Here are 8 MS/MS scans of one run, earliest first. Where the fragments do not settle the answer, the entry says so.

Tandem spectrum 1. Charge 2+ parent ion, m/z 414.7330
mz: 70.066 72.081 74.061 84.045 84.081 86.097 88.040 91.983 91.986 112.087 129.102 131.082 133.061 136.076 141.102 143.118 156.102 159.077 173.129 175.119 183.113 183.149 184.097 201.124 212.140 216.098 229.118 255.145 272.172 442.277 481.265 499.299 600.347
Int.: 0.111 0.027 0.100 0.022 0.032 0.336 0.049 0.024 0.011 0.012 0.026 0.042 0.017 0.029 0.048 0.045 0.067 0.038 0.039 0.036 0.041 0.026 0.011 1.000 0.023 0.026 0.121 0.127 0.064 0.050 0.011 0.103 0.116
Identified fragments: 175.119 [y1 +R], 272.172 [y2 +P], 442.277 [y4 +GL], 499.299 [y5 +G], 600.347 [y6 +T], 229.118 [b2 +DI], 255.145 [y2-NH3], 88.040 [a1], 201.124 [a2], 131.082 [TG-CO internal], 159.077 [TG internal], 216.098 [TGG internal], 70.066 [imm P], 74.061 [imm T], 86.097 [imm L/I], 112.087 [imm R-NH3]
Plausible peptides:
1) DITGGLPR, high, 85%
PTMs: none
Residues the ladder does not order: D1-I2, G5-L6

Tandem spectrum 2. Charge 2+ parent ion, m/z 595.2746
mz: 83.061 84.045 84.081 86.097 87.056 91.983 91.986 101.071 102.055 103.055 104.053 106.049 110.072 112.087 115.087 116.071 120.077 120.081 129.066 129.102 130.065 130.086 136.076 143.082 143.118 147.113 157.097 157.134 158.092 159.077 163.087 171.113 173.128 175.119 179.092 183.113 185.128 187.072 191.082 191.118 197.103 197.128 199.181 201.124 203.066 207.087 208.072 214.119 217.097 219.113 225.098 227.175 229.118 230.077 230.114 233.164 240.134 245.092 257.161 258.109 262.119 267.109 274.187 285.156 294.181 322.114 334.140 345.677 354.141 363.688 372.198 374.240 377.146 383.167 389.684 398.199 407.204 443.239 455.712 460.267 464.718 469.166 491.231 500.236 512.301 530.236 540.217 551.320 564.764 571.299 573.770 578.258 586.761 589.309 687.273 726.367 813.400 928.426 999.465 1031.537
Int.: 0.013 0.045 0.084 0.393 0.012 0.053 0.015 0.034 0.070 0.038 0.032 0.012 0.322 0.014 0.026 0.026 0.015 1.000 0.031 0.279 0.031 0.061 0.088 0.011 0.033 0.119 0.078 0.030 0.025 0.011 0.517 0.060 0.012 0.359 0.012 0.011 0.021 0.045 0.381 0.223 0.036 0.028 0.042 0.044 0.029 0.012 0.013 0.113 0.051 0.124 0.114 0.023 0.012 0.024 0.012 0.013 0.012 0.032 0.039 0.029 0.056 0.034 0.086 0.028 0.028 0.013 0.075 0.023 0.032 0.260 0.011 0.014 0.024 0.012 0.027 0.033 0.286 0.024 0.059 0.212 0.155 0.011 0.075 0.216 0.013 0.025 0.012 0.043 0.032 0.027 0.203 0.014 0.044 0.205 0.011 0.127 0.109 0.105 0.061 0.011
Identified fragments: nothing assigned
Plausible peptides: unassigned

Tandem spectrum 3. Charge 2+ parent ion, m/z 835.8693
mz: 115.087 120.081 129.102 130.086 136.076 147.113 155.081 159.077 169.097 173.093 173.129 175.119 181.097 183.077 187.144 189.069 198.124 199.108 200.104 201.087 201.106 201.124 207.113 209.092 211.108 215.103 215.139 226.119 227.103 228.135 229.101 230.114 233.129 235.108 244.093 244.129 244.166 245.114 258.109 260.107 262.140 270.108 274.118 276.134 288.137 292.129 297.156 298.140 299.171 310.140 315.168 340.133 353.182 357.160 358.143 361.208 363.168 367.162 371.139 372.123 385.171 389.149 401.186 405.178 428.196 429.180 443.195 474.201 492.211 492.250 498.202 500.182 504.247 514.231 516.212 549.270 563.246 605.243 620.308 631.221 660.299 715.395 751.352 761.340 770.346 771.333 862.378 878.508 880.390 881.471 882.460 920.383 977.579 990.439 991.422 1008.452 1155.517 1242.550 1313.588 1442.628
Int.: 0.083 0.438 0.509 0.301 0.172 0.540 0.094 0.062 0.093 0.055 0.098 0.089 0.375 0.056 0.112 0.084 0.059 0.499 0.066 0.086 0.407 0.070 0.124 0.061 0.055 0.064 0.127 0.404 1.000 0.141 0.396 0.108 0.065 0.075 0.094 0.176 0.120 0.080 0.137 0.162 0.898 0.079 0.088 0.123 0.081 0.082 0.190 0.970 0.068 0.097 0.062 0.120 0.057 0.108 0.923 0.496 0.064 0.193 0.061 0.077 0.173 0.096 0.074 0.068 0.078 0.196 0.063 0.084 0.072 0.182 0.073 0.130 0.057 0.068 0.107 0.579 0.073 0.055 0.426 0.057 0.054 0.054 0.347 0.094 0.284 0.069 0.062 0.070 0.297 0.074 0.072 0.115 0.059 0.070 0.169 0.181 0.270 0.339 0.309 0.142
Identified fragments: nothing assigned
Plausible peptides: no confident match
Seems to contain ions of: MPQASFQEMAGMVDK (2+), giving 147.113 [y1], 229.101 [b2], 262.140 [y2], 357.160 [b3], 361.208 [y3], 428.196 [b4], 492.250 [y4], 549.270 [y5], 620.308 [y6], 751.352 [y7], 880.390 [y8], 1008.452 [y9], 1155.517 [y10], 1242.550 [y11], 1313.588 [y12]

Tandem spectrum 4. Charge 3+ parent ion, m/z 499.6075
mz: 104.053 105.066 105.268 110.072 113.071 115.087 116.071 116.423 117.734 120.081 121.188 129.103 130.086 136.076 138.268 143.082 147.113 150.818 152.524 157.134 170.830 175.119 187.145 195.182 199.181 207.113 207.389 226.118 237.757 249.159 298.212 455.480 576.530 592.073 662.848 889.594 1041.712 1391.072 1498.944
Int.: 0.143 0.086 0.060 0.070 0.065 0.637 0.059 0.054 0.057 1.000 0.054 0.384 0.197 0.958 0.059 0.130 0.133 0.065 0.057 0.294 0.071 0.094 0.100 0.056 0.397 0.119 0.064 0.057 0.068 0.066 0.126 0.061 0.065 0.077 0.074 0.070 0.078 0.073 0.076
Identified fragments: nothing assigned
Plausible peptides: no confident match

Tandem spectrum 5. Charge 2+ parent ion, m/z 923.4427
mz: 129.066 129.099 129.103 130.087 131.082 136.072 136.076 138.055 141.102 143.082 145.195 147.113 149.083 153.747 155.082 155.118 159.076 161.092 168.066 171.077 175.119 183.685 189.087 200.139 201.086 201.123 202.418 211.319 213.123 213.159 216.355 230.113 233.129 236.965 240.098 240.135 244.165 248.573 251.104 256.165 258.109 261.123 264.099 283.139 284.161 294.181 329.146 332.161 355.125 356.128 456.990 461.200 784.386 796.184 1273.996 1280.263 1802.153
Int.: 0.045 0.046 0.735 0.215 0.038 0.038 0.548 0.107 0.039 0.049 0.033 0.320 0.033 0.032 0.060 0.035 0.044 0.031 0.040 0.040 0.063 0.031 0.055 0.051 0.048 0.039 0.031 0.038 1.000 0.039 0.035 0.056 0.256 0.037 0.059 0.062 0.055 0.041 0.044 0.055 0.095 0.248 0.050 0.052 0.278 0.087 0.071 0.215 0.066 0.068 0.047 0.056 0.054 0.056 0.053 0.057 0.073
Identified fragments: nothing assigned
Plausible peptides: none found

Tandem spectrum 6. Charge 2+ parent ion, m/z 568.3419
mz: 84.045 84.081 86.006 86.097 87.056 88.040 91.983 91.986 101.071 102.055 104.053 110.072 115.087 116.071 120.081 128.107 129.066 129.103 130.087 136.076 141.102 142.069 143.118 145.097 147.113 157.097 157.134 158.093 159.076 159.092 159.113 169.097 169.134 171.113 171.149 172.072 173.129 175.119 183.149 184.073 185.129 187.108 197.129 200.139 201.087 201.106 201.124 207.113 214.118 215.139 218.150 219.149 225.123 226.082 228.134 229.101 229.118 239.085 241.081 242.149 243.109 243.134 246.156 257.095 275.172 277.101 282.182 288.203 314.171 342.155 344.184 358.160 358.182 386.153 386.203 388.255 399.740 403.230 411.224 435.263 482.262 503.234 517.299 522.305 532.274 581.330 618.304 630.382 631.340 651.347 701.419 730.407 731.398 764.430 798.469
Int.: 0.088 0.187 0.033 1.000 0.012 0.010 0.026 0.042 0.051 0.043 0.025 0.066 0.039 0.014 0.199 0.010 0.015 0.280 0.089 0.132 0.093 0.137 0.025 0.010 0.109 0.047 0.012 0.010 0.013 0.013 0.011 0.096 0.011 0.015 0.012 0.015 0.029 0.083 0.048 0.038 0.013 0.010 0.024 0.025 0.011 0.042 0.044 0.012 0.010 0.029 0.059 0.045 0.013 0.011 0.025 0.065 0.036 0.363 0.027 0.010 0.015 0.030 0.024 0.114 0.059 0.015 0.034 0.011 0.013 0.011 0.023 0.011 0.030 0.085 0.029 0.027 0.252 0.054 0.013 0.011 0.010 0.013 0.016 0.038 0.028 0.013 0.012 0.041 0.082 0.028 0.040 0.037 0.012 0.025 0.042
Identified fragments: nothing assigned
Plausible peptides: no peptide assigned
Seems to contain ions of: GFHYILPILESFLR (3+), giving 175.119 [y1], 288.203 [y2], 342.155 [b3], 522.305 [y4], 618.304 [b5], 651.347 [y5], 764.430 [y6]

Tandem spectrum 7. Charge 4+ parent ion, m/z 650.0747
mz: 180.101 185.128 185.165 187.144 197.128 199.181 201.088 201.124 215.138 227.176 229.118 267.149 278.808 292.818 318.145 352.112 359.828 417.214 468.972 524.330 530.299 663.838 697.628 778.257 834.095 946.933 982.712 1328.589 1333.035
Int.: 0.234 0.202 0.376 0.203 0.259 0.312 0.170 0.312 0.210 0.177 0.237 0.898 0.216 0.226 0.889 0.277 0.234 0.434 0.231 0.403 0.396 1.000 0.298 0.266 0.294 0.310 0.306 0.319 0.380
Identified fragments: nothing assigned
Plausible peptides: unassigned

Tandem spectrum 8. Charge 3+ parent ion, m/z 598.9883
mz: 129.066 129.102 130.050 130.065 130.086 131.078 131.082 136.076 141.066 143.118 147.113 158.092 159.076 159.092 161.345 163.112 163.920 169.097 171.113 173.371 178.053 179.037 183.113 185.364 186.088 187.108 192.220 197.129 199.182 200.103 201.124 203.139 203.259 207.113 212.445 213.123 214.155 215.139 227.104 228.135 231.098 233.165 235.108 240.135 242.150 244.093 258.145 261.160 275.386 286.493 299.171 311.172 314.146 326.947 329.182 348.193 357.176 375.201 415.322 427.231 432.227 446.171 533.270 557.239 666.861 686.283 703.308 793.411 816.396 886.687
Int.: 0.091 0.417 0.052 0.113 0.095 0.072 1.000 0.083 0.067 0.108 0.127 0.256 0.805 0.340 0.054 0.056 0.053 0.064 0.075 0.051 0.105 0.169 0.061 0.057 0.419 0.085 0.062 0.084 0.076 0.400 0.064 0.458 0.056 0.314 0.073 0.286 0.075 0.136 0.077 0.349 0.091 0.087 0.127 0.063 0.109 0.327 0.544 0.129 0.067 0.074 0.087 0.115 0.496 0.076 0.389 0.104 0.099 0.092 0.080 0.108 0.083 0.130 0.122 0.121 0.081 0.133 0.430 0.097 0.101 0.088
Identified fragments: nothing assigned
Plausible peptides: no reliable match

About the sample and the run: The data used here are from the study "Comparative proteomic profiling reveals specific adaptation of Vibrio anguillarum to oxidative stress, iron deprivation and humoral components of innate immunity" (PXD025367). Taxon: Vibrio anguillarum. Protease for the digest: trypsin. Spectra were recorded on Q Exactive using HCD fragmentation.